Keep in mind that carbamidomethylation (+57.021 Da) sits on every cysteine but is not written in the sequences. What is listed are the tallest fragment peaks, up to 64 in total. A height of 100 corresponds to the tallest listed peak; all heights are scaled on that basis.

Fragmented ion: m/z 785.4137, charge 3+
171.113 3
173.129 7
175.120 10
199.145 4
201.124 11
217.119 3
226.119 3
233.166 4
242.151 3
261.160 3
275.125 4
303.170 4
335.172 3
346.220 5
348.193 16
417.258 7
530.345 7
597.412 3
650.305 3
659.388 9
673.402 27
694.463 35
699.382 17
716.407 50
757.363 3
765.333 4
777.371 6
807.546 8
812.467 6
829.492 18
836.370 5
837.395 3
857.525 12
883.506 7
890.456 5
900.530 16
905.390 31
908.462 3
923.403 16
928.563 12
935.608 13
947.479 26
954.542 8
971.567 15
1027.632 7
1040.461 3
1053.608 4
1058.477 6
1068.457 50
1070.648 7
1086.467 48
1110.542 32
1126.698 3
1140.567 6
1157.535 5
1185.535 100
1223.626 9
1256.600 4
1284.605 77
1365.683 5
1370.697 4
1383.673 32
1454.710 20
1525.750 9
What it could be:
1. HHFEVDASYVVVAALGELAK(+43.01)R (prob. 90%)
Calculated monoisotopic mass: 2353.2179 Da; Precursor mass error: +0.6 ppm; Matched intensity: 67%; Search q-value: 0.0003; Residues whose order the peaks leave open: F3-V5
Fragment assignments: 171.113 is VA internal, 175.120 is y1, 199.145 is VV internal, 242.151 is VAA internal, 275.125 is b2, 346.220 is y2, 417.258 is y3, 530.345 is y4, 650.305 is b5, 659.388 is y5, 699.382 is y6-NH3, 716.407 is y6, 765.333 is b6, 812.467 is y7-NH3, 829.492 is y7, 836.370 is b7, 883.506 is y8-NH3, 900.530 is y8, 905.390 is b8-H2O, 923.403 is b8, 954.542 is y9-NH3, 971.567 is y9, 1053.608 is y10-NH3, 1058.477 is a9, 1068.457 is b9-H2O, 1086.467 is b9, 1157.535 is a10, 1185.535 is b10, 1284.605 is b11, 1383.673 is b12, 1454.710 is b13, 1525.750 is b14

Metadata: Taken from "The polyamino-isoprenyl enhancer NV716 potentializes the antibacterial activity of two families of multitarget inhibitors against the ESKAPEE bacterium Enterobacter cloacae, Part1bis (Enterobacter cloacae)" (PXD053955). The material is from Enterobacter cloacae. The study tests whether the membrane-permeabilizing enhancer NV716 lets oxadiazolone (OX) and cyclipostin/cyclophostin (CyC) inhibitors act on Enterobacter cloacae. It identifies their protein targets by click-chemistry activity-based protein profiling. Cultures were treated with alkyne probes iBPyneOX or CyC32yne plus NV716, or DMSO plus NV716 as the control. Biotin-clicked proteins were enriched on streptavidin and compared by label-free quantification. Sample conditions: strain: ATCC 23355; material: cell lysate; extract: streptavidin enrichment of click-labelled proteins. Proteolysis: trypsin. Instrument for these spectra: Q Exactive Plus. Fragment peaks have been charge-reduced to 1+ wherever their charge could be determined.